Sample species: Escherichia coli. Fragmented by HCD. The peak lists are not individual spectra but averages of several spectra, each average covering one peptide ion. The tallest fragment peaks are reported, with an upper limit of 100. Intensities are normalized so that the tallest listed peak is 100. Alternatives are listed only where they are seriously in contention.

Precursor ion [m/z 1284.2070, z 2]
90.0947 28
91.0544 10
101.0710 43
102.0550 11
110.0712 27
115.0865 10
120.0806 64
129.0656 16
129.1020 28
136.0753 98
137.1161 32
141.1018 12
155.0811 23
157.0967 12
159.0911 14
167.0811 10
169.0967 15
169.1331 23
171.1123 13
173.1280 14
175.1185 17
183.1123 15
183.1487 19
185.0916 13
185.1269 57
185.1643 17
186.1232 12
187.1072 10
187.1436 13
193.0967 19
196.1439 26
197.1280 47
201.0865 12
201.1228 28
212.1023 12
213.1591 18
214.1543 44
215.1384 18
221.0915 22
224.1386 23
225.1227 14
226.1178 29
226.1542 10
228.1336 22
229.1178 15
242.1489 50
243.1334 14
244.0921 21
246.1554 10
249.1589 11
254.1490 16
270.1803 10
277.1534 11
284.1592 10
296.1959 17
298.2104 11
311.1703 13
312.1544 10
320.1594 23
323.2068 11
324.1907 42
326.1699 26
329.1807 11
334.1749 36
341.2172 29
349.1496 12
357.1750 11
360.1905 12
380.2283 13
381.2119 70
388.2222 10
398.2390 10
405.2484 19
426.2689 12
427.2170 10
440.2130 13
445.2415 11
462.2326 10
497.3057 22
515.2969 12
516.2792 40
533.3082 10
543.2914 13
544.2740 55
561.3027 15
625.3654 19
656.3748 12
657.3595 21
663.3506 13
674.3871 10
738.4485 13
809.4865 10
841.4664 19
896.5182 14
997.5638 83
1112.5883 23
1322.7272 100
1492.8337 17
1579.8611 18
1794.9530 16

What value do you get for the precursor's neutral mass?
A neutral mass of 2566.399 Da follows from (m/z − 1.00728) × 2.

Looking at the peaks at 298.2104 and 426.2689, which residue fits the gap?
With a residue mass of 128.0586, glutamine (Q) matches the gap of 128.0585.

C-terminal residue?
Arginine (R)

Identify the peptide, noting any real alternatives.
QLVGYLVSQSGLPLDTSALQAQLR(+10.01)
ID confidence: very strong, 99%

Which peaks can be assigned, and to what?
y1 at 185.1269, y2 at 298.2104, y3 at 426.2689, y4 at 497.3057, y5 at 625.3654, y6 at 738.4485, y7 at 809.4865, y8 at 896.5182, y9 at 997.5638, y10 at 1112.5883, y12 at 1322.7272, y14 at 1492.8337, y15 at 1579.8611, y17 at 1794.9530, b2 at 242.1489, b3 at 341.2172, b4 at 398.2390, b5 at 561.3027, b6 at 674.3871, b2-H2O at 224.1386, b2-NH3 at 225.1227, b3-H2O at 323.2068, b3-NH3 at 324.1907, b4-H2O at 380.2283, b4-NH3 at 381.2119, b5-H2O at 543.2914, b5-NH3 at 544.2740, b6-H2O at 656.3748, b6-NH3 at 657.3595, a1 at 101.0710, a2 at 214.1543, a5 at 533.3082, internal-VG-CO at 129.1020, internal-VG at 157.0967, internal-VS-H2O at 169.0967, internal-GL at 171.1123, internal-LV-CO at 185.1643, internal-VS at 187.1072, internal-GY-CO at 193.0967, internal-LD-CO at 201.1228, internal-LV at 213.1591, internal-GY at 221.0915, internal-LD at 229.1178, internal-YL-CO at 249.1589, internal-LVG at 270.1803, internal-YL at 277.1534, internal-VGY at 320.1594, internal-PLD at 326.1699, internal-GYL at 334.1749, internal-PLDT at 427.2170, Imm-Y at 136.0753

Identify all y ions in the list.
y1, y2, y3, y4, y5, y6, y7, y8, y9, y10, y12, y14, y15 and y17.

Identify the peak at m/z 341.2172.
The peak at m/z 341.2172 is b3: the first 3 residues (QLV), charge 1+.